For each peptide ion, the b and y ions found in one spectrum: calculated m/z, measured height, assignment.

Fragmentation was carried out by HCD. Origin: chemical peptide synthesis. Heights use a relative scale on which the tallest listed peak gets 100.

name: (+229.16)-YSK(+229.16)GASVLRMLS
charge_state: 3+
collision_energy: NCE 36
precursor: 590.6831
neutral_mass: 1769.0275
moz: [106.050,219.134,393.234,419.265,447.776,480.266,483.295,526.811,576.345,632.887,645.892,689.408,718.428,776.458,805.460,876.497,933.519]
rel: [3,10,18,13,8,5,18,38,100,37,8,40,7,5,8,3,13]
assignment: ["y1","y2","b1","b3++","b4++","b2","b5++","b6++","b7++","b8++","y10++","y11++","y6","b10++","y7","y8","y9"]

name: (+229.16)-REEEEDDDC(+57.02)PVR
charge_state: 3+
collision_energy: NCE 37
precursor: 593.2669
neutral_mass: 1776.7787
moz: [175.119,193.639,258.161,266.139,322.682,371.240,387.203,451.724,509.238,531.271,566.751,624.265,646.298,704.280,752.807,761.325,802.341,876.352,1005.394,1134.437,1247.522,1407.553]
rel: [42,3,5,2,16,24,13,13,46,71,45,100,27,34,5,19,8,15,9,5,6,3]
assignment: ["y1","b1++","b2++","y4++","b3++","y3","b4++","b5++","b6++","y4","b7++","b8++","y5","b9++","b10++","y6","b11++","y7","y8","y9","b8","b9"]

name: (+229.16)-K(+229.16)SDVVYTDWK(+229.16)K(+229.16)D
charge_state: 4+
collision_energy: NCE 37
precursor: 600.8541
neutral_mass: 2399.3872
moz: [134.045,294.218,337.734,395.247,424.784,444.781,491.303,494.316,517.824,575.337,575.847,587.428,625.861,626.371,637.371,683.885,707.393,756.927,776.924,789.487,806.461,848.561,863.974,888.555,907.490,987.624,1366.762]
rel: [1,7,3,100,1,22,13,29,57,6,13,3,6,10,3,28,12,10,1,7,12,1,1,4,3,4,1]
assignment: ["y1","b1++","b2++","b3++","y3++","b4++","y2","b5++","y4++","y5++","b6++","b1","y6++","b7++","b10+++","b8++","y7++","y8++","b9++","b3","y9++","y3","y10++","b4","y11++","b5","b8"]

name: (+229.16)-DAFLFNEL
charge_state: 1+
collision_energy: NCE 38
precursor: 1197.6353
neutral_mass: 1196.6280
moz: [345.197,416.234,563.303,676.387,823.455,937.498,1066.541]
rel: [54,78,100,37,9,5,1]
assignment: ["b1","b2","b3","b4","b5","b6","b7"]

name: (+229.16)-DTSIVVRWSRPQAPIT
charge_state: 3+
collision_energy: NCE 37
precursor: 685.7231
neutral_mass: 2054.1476
moz: [120.066,233.150,330.202,345.197,401.239,446.245,500.803,533.277,593.843,606.336,626.351,637.359,646.361,655.870,715.409,745.429,763.936,782.452,805.462,827.965,844.498,855.986,869.484,1055.563]
rel: [12,7,32,31,11,7,34,30,3,4,15,43,100,5,14,47,19,9,37,7,9,68,12,25]
assignment: ["y1","y2","y3","b1","y4","b2","b7++","b3","b8++","y10++","y6","b9++","b4","y11++","b10++","b5","b11++","y7","y14++","b12++","b6","y15++","y8","y9"]

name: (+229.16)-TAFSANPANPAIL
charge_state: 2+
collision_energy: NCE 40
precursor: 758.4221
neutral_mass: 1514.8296
moz: [132.102,245.186,331.218,402.255,413.276,549.323,636.355,707.393,821.435,918.488,989.525,1103.568]
rel: [1,10,10,17,6,22,31,39,100,5,9,8]
assignment: ["y1","y2","b1","b2","y4","b3","b4","b5","b6","b7","b8","b9"]

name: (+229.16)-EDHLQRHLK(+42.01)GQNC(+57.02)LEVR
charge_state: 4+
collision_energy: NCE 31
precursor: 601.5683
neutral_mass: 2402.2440
moz: [175.119,274.187,306.153,338.676,382.539,403.230,474.240,476.935,495.942,504.775,516.314,538.628,573.290,576.643,598.325,611.299,629.846,629.986,644.011,676.345,710.695,714.899,743.410,790.388,807.439,840.442,864.461,975.468]
rel: [32,81,36,12,15,50,81,90,23,18,79,60,100,83,38,51,58,65,51,63,17,48,48,70,28,44,16,50]
assignment: ["y1","y2","b3++","y5++","b7+++","y3","b2","b9+++","b10+++","b6++","y4","b11+++","y9++","b12+++","y14+++","b3","b8++","b13+++","y15+++","y5","b15+++","b9++","b10++","y6","b11++","y13++","b12++","y8"]

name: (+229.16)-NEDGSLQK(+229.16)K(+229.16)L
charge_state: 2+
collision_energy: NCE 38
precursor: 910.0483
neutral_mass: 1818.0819
moz: [344.213,473.256,489.360,588.283,616.411,645.304,665.872,673.924,732.336,738.445,844.501,845.420,846.618,973.479,974.676,1087.760,1174.792,1231.814,1330.737,1346.841,1475.883]
rel: [26,29,23,100,78,7,12,8,17,7,37,16,23,18,13,7,6,55,10,15,8]
assignment: ["b1","b2","y2","b3","y7++","b4","b8++","y8++","b5","y9++","b9++","b6","y3","b7","y4","y5","y6","y7","b8","y8","y9"]